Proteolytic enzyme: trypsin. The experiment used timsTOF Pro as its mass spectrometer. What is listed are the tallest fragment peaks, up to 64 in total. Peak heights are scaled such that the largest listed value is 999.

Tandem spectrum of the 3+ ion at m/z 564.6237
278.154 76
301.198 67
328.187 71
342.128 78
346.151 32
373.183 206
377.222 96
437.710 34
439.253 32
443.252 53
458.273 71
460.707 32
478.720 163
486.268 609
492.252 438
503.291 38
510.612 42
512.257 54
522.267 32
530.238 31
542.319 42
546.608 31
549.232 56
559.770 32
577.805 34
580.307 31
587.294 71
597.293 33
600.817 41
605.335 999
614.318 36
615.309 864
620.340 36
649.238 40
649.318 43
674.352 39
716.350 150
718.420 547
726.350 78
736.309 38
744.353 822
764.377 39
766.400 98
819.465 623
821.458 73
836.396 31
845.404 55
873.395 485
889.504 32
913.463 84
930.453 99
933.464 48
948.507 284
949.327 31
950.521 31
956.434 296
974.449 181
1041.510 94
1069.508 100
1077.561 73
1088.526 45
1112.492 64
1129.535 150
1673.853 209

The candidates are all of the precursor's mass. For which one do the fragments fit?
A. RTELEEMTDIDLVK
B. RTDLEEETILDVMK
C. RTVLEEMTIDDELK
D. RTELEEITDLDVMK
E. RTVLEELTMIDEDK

Answer B: RTDLEEETILDVMK. Matched b and y ions stand at 0 for A, 15 for B, 0 for C, 5 for D and 0 for E.

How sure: 99%
Interpreted peaks: y2 (278.154), int(LDV) (328.187), b3 (373.183), y3 (377.222), int(TILD) (443.252), a4 (458.273), b8-H2O²⁺ (478.720), b4 (486.268), y4 (492.252), b5-H2O (597.293), b10²⁺ (600.817), y5 (605.335), b5 (615.309), b11-H2O²⁺ (649.318), y6 (718.420), b6-H2O (726.350), b6 (744.353), b13-H2O²⁺ (764.377), y7 (819.465), a7 (845.404), b7 (873.395), y8 (948.507), b8-H2O (956.434), b8 (974.449), b9-H2O (1069.508), y9 (1077.561)